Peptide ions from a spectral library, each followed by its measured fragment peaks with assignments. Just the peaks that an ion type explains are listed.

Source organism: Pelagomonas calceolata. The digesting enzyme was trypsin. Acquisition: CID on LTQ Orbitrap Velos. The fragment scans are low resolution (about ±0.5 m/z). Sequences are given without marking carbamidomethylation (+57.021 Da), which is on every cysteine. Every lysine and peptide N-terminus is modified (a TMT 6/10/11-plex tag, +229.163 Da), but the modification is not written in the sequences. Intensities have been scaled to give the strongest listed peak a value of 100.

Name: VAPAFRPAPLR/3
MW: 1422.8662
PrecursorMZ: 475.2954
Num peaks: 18
158.2 5 y1-17
175.1 28 y1
329.3 11 b1
368.3 7 y3-17
385.3 15 y3
400.3 27 b2
401.3 5 b2 M+1
429.0 8 y7^2+
436.4 58 b6^2+
513.1 12 y9^2+
520.5 61 b8^2+
548.4 21 y10^2+
553.4 100 y5
554.4 37 y5 M+1
568.6 57 b4 or b9^2+
625.7 90 b10^2+
715.5 13 b5
854.6 5 b6-17
Conf.: high, 99%

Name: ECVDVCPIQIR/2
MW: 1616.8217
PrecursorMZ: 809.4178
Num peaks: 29
331.1 5 a1
359.3 15 b1
491.2 6 a2
519.2 18 b2
590.2 8 a3
609.5 5 y5-17
618.5 9 b3
626.4 21 y5
627.4 5 y5 M+1
733.3 100 b4
734.3 30 b4 M+1
786.4 8 y6
832.4 16 b5
833.4 6 b5 M+1
885.5 86 y7
886.5 39 y7 M+1
992.4 34 b6
993.6 15 b6 M+1
1000.6 20 y8
1001.6 7 y8 M+1
1099.6 6 y9
1100.7 5 y9 M+1
1202.6 6 b8
1259.6 14 y10
1260.6 8 y10 M+1
1330.8 7 b9
1331.7 5 b9 M+1
1443.9 8 b10
1444.8 5 b10 M+1
Conf.: high, 99%

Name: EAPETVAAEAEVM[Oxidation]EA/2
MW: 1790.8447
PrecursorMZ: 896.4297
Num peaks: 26
366.2 29 y3
430.3 10 b2
465.3 19 y4
594.4 20 y5
647.3 6 y6-18
656.4 6 b4
757.5 5 b5
794.5 37 y7
847.4 15 y8-18
856.5 100 b6
857.7 8 b6 M+1
927.5 48 b7
936.4 44 y9
937.6 7 y9 M+1
998.6 62 b8
999.5 6 b8 M+1
1035.6 5 y10
1127.6 99 b9
1128.6 12 b9 M+1
1198.6 75 b10
1199.7 8 b10 M+1
1327.7 50 b11
1362.7 25 y13
1426.7 97 b12
1427.7 16 b12 M+1
1433.9 13 y14
Conf.: high, 99%

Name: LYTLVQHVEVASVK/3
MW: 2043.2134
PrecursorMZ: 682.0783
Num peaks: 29
376.3 26 y1
377.3 5 y1 M+1
475.3 16 y2
533.8 7 b7-18^2+
543.0 100 b7^2+
549.4 11 y8^2+
562.4 54 y3
563.4 13 y3 M+1
592.6 81 b8^2+
607.4 6 b3
633.5 56 y4
634.4 14 y4 M+1
656.9 36 b9^2+
706.7 63 b10^2+
720.4 15 b4
732.5 29 y5
733.6 13 y5 M+1
742.2 51 b11^2+
785.5 9 b12^2+
819.5 16 b5
820.6 8 b5 M+1
826.0 15 b13-18^2+
843.6 5 y6-18
861.5 65 y6
862.6 26 y6 M+1
947.6 46 b6
948.6 22 b6 M+1
960.7 16 y7
961.6 8 y7 M+1
Conf.: high, 99%

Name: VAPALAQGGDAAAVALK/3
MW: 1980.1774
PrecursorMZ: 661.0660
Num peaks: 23
376.3 39 y1
377.3 6 y1 M+1
400.2 2 b2
471.4 3 y2-18
489.4 34 y2
490.3 6 y2 M+1
555.6 9 b10^2+
560.4 26 y3
561.4 6 y3 M+1
591.0 33 b11^2+
626.5 39 b12^2+
681.5 5 b5
682.7 2 b5 M+1
711.8 68 b14^2+
730.5 10 y5
731.7 2 y5 M+1
747.2 100 b15^2+
752.5 4 b6
753.7 3 b6 M+1
801.6 3 y6
803.8 43 b16^2+
880.6 3 b7
881.6 2 b7 M+1
Conf.: high, 99%

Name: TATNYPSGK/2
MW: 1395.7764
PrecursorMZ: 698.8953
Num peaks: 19
303.3 3 a1
331.2 9 b1
374.2 2 a2
402.2 10 b2
433.3 7 y2
475.4 2 a3
520.4 5 y3
589.4 3 a4
617.4 100 y4
618.4 24 y4 M+1
752.5 16 a5
780.5 44 y5
781.5 17 y5 M+1
894.6 11 y6
895.5 4 y6 M+1
995.6 11 y7
996.6 6 y7 M+1
1066.6 9 y8
1067.6 4 y8 M+1
Conf.: high, 99%